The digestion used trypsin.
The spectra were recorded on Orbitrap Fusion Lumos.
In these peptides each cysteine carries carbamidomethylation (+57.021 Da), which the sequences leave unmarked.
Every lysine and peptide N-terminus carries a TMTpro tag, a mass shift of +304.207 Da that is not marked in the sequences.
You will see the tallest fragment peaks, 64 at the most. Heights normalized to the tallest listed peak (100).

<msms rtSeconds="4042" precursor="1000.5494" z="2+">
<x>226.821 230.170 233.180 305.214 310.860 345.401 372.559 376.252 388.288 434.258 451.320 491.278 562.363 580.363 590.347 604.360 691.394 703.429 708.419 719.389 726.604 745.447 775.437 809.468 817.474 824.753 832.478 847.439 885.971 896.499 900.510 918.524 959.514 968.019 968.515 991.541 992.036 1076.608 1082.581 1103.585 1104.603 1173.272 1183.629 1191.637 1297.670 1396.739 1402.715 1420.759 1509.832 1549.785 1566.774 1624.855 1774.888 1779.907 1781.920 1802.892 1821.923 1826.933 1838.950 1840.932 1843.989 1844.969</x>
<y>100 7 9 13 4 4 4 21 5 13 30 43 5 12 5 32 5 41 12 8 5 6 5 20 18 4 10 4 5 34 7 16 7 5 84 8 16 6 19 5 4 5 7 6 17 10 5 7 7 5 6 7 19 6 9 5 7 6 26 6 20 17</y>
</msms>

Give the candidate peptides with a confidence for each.
ADLVNTWSTQEK, 99%

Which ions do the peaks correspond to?
y1+ at 451.320, y2+ at 580.363, y3+ at 708.419, y4+ at 809.468, y5+ at 896.499, y6+ at 1082.581, y7+ at 1183.629, y8+ at 1297.670, y9+ at 1396.739, y10+ at 1509.832, y11+ at 1624.855, b1+ at 376.252, b2+ at 491.278, b3+ at 604.360, b4+ at 703.429, b5+ at 817.474, b6+ at 918.524, b7+ at 1104.603, b8+ at 1191.637, b11+ at 1549.785, y3-NH3+ at 691.394, b6-H2O+ at 900.510, b10-H2O+ at 1402.715, a7+ at 1076.608, prec-H2O++ at 991.541, prec-NH3++ at 992.036, tag ion at 305.214

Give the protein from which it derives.
Outer membrane protein beta-barrel domain-containing protein (Bd1475, Q6MMZ4), residues 204 to 215.

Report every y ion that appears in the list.
y1, y2, y3, y4, y5, y6, y7, y8, y9, y10 and y11.

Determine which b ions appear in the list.
b1, b2, b3, b4, b5, b6, b7, b8 and b11.